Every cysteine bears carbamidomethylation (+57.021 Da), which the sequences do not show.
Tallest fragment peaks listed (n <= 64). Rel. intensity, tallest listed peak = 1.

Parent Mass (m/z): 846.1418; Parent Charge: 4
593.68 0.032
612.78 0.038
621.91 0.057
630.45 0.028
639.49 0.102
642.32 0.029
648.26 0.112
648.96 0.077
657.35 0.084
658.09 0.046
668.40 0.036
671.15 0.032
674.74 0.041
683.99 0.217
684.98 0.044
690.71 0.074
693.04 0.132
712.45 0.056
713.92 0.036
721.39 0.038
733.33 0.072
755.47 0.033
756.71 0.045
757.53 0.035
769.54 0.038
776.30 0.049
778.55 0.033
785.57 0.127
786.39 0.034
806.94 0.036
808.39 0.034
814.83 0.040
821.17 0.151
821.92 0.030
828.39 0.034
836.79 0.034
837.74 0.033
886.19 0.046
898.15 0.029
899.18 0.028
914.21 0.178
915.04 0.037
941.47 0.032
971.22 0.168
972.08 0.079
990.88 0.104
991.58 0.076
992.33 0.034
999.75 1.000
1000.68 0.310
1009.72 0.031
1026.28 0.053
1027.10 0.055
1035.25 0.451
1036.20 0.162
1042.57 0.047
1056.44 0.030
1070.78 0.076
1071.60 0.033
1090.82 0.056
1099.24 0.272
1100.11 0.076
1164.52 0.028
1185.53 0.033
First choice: THVATSASADDEGAAGNGEAGGDGTGDGTPLAQPAKK
Confidence in the match: 0.99
Also possible: none close
Matched intensity: 47%
Cleavages seen: 10 of 36
Source protein: Pseudouridine synthase I TruA alpha/beta domain-containing protein (CHLRE_02g086050v5, A0A2K3E0W3)
Taxon: Chlamydomonas reinhardtii
Precursor neutral mass: 3380.538 Da
Order not fixed by the main ion series: T1-A7, S8-D10, G13-A14, G18-E19, G21-K37
Peak identities: 657.35 is b14^2, 668.40 is b7, 693.04 is b15^2, 785.57 is y17^2, 821.17 is y18^2, 914.21 is y20^2, 941.47 is b10, 971.22 is y21^2, 999.75 is y22^2, 1035.25 is y23^2, 1056.44 is b11, 1099.24 is y25^2, 1185.53 is b12

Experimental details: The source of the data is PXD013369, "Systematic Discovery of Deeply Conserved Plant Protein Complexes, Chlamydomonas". Organism of origin: Chlamydomonas reinhardtii. Sample conditions: run type: fraction series; strain: UTEX 2337 (cell wall-less); material: whole cells; extract: nuclear extract (CelLytic PN kit); method: size exclusion fractionation (BioSep-SEC-s4000), Orbitrap Fusion; fraction: 27. Digested with trypsin. Fragment m/z values are accurate only to about 0.5.